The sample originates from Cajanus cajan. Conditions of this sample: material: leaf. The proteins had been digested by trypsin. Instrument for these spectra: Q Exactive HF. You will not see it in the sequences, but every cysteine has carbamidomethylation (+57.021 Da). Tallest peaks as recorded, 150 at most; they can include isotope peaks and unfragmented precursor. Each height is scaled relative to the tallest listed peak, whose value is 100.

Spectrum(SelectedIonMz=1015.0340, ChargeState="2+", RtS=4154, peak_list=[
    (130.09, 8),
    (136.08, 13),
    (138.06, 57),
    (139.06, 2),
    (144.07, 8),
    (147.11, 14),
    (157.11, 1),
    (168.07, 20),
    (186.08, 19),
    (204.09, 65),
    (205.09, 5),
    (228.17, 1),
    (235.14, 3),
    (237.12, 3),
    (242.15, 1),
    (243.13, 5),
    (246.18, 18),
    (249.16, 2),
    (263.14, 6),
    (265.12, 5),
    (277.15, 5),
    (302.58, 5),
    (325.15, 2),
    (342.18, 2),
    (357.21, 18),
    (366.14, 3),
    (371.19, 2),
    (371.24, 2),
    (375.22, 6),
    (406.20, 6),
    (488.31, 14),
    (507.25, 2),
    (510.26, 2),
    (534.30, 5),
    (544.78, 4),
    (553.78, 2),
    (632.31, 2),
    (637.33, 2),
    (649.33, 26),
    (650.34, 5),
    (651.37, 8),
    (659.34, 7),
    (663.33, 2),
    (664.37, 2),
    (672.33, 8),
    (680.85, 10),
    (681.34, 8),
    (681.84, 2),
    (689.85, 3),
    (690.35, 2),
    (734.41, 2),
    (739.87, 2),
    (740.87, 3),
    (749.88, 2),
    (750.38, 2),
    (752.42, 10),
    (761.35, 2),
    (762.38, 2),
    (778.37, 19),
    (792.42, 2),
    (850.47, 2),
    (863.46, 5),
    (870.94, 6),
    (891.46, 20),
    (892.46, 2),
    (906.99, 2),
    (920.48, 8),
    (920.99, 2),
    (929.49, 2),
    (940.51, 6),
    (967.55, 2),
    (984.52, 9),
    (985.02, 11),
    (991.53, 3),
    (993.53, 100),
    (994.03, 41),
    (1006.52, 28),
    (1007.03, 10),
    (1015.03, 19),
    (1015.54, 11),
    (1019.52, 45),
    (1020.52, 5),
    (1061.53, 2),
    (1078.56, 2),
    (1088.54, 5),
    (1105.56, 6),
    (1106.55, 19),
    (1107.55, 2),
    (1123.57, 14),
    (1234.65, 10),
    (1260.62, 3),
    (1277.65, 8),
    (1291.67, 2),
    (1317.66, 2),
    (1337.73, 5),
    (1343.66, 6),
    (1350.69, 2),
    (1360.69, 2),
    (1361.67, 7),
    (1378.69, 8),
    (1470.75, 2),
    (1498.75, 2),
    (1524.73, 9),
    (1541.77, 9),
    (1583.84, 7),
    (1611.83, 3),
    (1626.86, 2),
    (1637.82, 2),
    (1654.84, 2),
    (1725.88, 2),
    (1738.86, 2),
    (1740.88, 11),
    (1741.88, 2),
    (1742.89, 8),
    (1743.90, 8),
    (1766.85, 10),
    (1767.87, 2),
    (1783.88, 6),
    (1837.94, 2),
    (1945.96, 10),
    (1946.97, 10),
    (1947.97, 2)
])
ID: RLTYDEIQSK[+43.0058]TYLEVK
Assignment confidence: 0.90
Error: +0.3 ppm
Share of listed intensity explained: 57%
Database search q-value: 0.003
Measured neutral mass: 2028.053 Da
Residues the ladder does not order: R1-T3
Ions assigned:
- y8-NH3, 993.53
- b8, 1019.52
- precursor-NH3^2+, 1006.52
- b5, 649.33
- b7, 891.46
- b6, 778.37
- b9, 1106.55
- precursor^2+, 1015.03
- y2, 246.18
- y3-H2O, 357.21
- y4, 488.31
- y1, 147.11
- immonium Y, 136.08
- precursor^2+ isotope, 1015.54
- b14-NH3, 1766.85
- y6, 752.42
- b11-H2O^2+, 680.85
- precursor-NH3^2+ isotope, 1007.03
- b12-NH3, 1524.73
- b12, 1541.77
- b11-NH3^2+, 681.34
- b10, 1277.65
- y5, 651.37
- b11, 1378.69
- y1-NH3, 130.09
- b11-NH3, 1361.67
- y3, 375.22
- int YLE, 406.20
- b14, 1783.88
- b9-H2O, 1088.54
- int EI, 243.13
- b4, 534.30
- b8 isotope, 1020.52
- int TY, 265.12
- b5 isotope, 650.34
- a7, 863.46
- int YL, 277.15
- b9-H2O^2+, 544.78
- b10-NH3, 1260.62
- b11^2+, 689.85
- int TY-CO, 237.12
- int YL-CO, 249.16
- b7 isotope, 892.46
- b12-H2O^2+, 762.38
- b13-NH3, 1637.82
- b13, 1654.84
- a13, 1626.86
- b11-H2O, 1360.69
- a9, 1078.56
- y6-H2O, 734.41
- int TYLE, 507.25
- a6, 750.38
- a11, 1350.69
- b9^2+, 553.78
- b3, 371.24
- b8^2+, 510.26
- b6-NH3, 761.35
- b5-NH3, 632.31
- b9 isotope, 1107.55
- y12-NH3^2+, 739.87
- b11^2+ isotope, 690.35
- b11-NH3^2+ isotope, 681.84
- int EIQ, 371.19
- int IQ, 242.15
- y2-H2O, 228.17